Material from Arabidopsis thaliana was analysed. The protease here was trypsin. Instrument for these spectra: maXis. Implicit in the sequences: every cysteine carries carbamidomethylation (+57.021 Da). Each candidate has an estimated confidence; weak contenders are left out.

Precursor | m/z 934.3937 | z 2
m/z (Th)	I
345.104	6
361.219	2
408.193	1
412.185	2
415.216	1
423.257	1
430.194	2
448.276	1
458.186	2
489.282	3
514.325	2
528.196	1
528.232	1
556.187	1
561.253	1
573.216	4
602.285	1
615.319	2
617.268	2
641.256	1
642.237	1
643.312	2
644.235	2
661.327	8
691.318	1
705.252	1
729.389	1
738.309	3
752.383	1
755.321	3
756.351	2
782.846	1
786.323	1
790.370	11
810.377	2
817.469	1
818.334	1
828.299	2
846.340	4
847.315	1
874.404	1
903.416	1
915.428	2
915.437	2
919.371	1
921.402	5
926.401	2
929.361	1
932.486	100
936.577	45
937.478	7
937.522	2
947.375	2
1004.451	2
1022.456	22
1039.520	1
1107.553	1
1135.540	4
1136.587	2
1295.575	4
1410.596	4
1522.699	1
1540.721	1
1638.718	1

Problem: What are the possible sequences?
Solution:
  NDDLDCITMEGDQVSR	very high, 99%

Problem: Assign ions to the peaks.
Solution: 345.104 b3 | 361.219 y3 | 430.194 a4 | 458.186 b4 | 489.282 y4 | 556.187 b5-NH3 | 573.216 b5 | 643.312 y6-H2O | 661.327 y6 | 790.370 y7 | 818.334 a7 | 846.340 b7 | 921.402 y8 | 929.361 b8-H2O | 947.375 b8 | 1004.451 y9-H2O | 1022.456 y9 | 1135.540 y10 | 1295.575 y11 | 1410.596 y12 | 1638.718 y14

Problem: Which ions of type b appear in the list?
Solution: b3, b4, b5, b7 and b8.